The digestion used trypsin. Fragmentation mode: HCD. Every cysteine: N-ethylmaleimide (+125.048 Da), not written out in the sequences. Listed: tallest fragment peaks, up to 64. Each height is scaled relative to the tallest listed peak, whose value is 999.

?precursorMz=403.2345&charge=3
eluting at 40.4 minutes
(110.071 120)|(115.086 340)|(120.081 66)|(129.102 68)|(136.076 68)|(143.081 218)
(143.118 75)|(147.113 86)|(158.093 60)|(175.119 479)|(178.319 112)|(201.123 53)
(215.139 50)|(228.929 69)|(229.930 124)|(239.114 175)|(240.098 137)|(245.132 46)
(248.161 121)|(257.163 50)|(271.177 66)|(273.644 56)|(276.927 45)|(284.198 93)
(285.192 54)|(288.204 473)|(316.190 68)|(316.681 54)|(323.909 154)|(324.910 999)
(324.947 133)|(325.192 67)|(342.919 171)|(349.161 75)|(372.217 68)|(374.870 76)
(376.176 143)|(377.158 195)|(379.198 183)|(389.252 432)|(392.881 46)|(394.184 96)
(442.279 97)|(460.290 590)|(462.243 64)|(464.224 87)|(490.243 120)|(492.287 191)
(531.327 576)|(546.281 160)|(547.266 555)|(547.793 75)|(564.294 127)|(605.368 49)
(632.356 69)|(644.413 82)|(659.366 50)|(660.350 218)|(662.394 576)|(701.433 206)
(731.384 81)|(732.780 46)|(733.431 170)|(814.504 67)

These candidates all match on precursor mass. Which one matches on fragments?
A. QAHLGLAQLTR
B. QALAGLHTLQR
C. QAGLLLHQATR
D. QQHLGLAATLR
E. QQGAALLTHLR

D (QQHLGLAATLR). How many b and y ions does each candidate match? 3 for A, 1 for B, 2 for C, 9 for D and 2 for E.

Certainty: high
Assignments:
110.071: H immonium
115.086: AA-CO internal
143.081: AA internal
158.093: y1-NH3
175.119: y1
215.139: TL internal
239.114: b2-H2O
240.098: b2-NH3
245.132: b4-H2O^2
257.163: y5-H2O^2
271.177: y2-NH3
273.644: b5-H2O^2
284.198: LGL internal
288.204: y2
376.176: b3-H2O
377.158: b3-NH3
389.252: y3
394.184: b3
442.279: y4-H2O
460.290: y4
490.243: b4-NH3
531.327: y5
546.281: b5-H2O
547.266: b5-NH3
564.294: b5
644.413: y6
659.366: b6-H2O
660.350: b6-NH3
701.433: y7
731.384: b7-NH3